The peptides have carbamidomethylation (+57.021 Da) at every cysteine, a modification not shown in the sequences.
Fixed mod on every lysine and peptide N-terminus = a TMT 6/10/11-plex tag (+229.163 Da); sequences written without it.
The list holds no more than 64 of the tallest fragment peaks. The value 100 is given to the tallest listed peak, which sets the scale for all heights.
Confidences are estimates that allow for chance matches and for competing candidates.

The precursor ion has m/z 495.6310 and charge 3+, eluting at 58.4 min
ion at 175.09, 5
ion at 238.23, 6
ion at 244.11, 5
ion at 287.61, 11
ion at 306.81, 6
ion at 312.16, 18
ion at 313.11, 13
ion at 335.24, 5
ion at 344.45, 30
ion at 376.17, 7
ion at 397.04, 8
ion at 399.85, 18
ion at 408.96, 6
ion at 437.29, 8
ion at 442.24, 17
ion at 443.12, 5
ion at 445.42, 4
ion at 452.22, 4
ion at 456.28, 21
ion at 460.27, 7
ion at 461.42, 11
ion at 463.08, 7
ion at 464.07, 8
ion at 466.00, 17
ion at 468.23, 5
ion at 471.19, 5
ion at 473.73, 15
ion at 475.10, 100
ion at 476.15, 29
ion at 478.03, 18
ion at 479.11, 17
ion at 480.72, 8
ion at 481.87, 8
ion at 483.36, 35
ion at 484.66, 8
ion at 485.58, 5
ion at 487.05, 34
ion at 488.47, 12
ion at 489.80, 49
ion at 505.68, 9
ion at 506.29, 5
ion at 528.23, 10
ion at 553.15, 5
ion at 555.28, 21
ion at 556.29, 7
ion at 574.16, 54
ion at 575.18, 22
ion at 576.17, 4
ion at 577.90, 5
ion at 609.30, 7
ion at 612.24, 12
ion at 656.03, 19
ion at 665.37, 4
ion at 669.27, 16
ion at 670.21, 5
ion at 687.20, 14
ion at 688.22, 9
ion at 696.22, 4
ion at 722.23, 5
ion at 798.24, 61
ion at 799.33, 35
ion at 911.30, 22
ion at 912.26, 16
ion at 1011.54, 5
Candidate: LVLGGELVYHR
P(correct): 99%
Mods: only the fixed ones
Explained intensity: 67%
Bond coverage: 9 of 10
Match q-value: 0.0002
Protein: Mitochondrial import receptor subunit TOM40B (Tomm40l, Q9CZR3)
Position in protein: 176-186
Peak annotations: y1 175.09, y2 312.16, y3 475.10, y3(2+) 238.23, y4 574.16, y4(2+) 287.61, y5 687.20, y5(2+) 344.45, y7(2+) 437.29, y8(2+) 466.00, b2 442.24, b3 555.28, b4 612.24, b5 669.27, b6 798.24, b7 911.30, b7(2+) 456.28, b8(2+) 505.68, b10(2+) 656.03, b6(2+) or y6-H2O(2+) 399.85, prec-H2O(3+) 489.80, b2+i 443.12, y3+i 476.15, b3+i 556.29, y4+i 575.18, b5+i 670.21, b6+i 799.33, b7+i 912.26

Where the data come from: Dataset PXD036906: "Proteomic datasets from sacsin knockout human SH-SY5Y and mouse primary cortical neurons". The sample was sourced from Mus musculus. The protease here was trypsin. Peptides were fragmented with CID. Expect fragment mass errors of up to 0.5 m/z.